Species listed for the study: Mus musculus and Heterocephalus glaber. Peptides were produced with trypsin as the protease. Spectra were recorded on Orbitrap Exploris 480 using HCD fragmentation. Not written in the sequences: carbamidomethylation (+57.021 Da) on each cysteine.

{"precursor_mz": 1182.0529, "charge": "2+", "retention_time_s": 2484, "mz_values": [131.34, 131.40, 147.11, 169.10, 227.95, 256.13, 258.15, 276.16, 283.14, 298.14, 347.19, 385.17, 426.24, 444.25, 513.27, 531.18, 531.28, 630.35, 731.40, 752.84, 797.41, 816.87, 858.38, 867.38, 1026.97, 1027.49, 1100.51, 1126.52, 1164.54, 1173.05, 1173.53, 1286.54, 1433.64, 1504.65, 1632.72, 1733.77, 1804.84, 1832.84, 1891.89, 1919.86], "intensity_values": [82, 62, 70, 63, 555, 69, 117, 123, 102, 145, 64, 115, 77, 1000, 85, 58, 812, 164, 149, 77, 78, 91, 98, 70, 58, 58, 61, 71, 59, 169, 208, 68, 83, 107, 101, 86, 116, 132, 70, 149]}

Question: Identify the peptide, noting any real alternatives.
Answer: YFGGTEDRLSCFAQTVSPAEK
Match confidence: secure, 99%
Competing matches: none in contention

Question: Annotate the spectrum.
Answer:
* 147.11 = y1
* 169.10 = int. PA
* 256.13 = int. SPA
* 258.15 = y2-H2O
* 276.16 = y2
* 283.14 = a2
* 298.14 = int. PAE
* 347.19 = y3
* 385.17 = int. SPAE
* 426.24 = y4-H2O
* 444.25 = y4
* 513.27 = y5-H2O
* 531.28 = y5
* 630.35 = y6
* 731.40 = y7
* 752.84 = b13^2
* 797.41 = y14^2
* 816.87 = b14^2
* 858.38 = b15-H2O^2
* 867.38 = b15^2
* 1026.97 = y19^2
* 1100.51 = y20^2
* 1126.52 = b10
* 1173.05 = precursor-H2O^2
* 1173.53 = precursor-NH3^2
* 1286.54 = b11
* 1504.65 = b13
* 1632.72 = b14
* 1733.77 = b15
* 1804.84 = a16
* 1832.84 = b16
* 1919.86 = b17

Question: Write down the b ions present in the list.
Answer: b10, b11, b13, b14, b15, b16 and b17.

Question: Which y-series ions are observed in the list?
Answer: y1, y2, y3, y4, y5, y6, y7, y14, y19 and y20.